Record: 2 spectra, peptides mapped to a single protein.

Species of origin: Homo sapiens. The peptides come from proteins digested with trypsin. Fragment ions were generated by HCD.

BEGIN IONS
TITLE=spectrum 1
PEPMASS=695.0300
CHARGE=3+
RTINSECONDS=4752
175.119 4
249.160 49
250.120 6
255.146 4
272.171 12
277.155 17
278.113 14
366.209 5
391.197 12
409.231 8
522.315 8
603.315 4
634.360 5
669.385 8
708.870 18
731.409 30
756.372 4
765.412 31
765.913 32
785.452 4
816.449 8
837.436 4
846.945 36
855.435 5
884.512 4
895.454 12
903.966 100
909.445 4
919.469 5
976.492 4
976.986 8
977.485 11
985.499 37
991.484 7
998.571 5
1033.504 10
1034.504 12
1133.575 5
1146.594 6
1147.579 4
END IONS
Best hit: IYNYLNRIGC(cam)FFLHPR 0.99
Assignments: 175.119 is y1; 272.171 is y2; 409.231 is y3; 522.315 is y4; 669.385 is y5; 816.449 is y6; 976.492 is y7; 1033.504 is y8; 1146.594 is y9; 708.870 is y11^2; 765.412 is y12^2; 846.945 is y13^2; 903.966 is y14^2; 985.499 is y15^2; 277.155 is b2; 391.197 is b3; 255.146 is y2-NH3; 895.454 is y14-NH3^2; 976.986 is y15-NH3^2; 249.160 is a2; 250.120 is int. YN-CO; 278.113 is int. YN; 765.913 is y12^2 isotope; 977.485 is y15-NH3^2 isotope; 1034.504 is y8 isotope

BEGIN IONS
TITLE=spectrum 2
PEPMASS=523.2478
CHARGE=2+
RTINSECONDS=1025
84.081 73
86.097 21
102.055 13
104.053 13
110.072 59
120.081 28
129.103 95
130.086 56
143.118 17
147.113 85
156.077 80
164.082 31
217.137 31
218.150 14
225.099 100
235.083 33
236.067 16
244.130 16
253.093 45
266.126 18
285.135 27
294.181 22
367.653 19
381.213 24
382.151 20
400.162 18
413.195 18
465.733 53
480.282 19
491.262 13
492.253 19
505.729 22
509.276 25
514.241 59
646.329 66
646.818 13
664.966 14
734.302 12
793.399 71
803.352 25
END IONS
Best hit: N(deam)HFHQSFK 0.99
Assignments: 147.113 is y1; 294.181 is y2; 381.213 is y3; 509.276 is y4; 646.329 is y5; 793.399 is y6; 465.733 is y7^2; 253.093 is b2; 400.162 is b3; 129.103 is y1-H2O; 130.086 is y1-NH3; 491.262 is y4-H2O; 235.083 is b2-H2O; 236.067 is b2-NH3; 382.151 is b3-H2O; 734.302 is b6-H2O; 367.653 is b6-H2O^2; 225.099 is a2; 514.241 is precursor-H2O^2; 266.126 is int. HQ; 285.135 is int. HF; 413.195 is int. FHQ; 84.081 is K-NH3 immonium; 110.072 is H immonium; 120.081 is F immonium

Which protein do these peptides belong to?
E3 SUMO-protein ligase ZNF451 (ZNF451, Q9Y4E5).

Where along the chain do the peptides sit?
NHFHQSFK (276-283), IYNYLNRIGCFFLHPR (931-946).

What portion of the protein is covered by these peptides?
24 of 1061 residues (2%).